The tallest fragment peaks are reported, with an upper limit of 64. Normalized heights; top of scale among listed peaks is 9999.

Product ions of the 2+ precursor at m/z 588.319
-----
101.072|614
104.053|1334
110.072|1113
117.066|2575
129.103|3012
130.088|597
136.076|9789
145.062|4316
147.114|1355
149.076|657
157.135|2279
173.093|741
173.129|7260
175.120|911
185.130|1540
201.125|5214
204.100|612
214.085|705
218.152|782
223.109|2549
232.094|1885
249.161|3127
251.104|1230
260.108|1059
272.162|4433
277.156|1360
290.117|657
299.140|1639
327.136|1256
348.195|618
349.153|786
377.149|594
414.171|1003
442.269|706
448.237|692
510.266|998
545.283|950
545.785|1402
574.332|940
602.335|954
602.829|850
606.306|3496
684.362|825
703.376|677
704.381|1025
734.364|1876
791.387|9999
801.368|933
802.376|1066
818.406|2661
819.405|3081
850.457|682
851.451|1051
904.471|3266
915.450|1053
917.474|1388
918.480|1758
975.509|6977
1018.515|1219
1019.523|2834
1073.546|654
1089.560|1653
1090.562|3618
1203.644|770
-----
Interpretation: TVALGQGTAAMR
Confidence: very high
Modifications: none | Bond coverage: 7 of 11 | Neutral mass: 1174.623 Da | Residues the ladder does not order: T1-V2, G7-T8, A9-M11
Assignments: y1 at 175.120 | y4 at 448.237 | y6 at 606.306 | y7 at 734.364 | y8 at 791.387 | y9 at 904.471 | y10 at 975.509 | b2 at 201.125 | b3 at 272.162 | b5 at 442.269 | a2 at 173.129 | imm Q at 101.072 | imm M at 104.053

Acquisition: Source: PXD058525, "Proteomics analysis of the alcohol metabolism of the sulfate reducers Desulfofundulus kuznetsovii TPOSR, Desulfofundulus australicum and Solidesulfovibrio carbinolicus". Sample conditions: material: cells; genotype: wild type; treatment: electron donor: ethanol; dose: 20 mM; medium: sulfate basal medium with cobalt and vitamin B12; time: mid-exponential phase. The proteins underwent trypsin digestion. Instrument and fragmentation method: Orbitrap Exploris 480, HCD.